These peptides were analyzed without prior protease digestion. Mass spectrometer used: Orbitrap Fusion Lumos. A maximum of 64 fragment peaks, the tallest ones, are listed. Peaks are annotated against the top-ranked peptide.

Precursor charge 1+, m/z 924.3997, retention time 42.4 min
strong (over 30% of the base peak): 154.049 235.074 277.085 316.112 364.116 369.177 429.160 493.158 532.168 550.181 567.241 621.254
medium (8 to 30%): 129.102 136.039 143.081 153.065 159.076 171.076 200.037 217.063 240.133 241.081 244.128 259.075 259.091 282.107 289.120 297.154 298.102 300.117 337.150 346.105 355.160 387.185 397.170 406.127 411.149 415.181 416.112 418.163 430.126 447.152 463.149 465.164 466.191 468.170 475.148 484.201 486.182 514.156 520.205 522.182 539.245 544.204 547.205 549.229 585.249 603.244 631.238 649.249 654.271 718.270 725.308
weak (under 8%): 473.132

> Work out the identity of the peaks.
ion	m/z
b2	235.074
b3	364.116
b4	493.158
b5	550.181
b6	649.249
b2-CH4SO	171.076
b3-CH4SO	300.117
b4-CH4SO	429.160
b4-H2O	475.148
b5-CH4SO	486.182
b5-H2O	532.168
b6-CH4SO	585.249
b6-H2O	631.238
b7-H2O	718.270
a4	465.164
a5	522.182
a6	621.254
internal GVS	244.128
internal EEG-H2O	298.102
internal EEG	316.112
internal M(ox)EE	406.127
internal EEGV	415.181
internal M(ox)EEG	463.149

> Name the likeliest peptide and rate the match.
{"SM(ox)EEGVSAV": "99%"}

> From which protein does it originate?
V-type proton ATPase 116 kDa subunit a 3 (TCIRG1, Q13488, Homo sapiens), residues 340 to 348.

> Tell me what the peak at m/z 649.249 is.
m/z 649.249 = b6; the first 6 residues (SMEEGV), charge 1+.

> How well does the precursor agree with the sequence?
The error is +2.0 ppm relative to the theoretical m/z of 924.3979.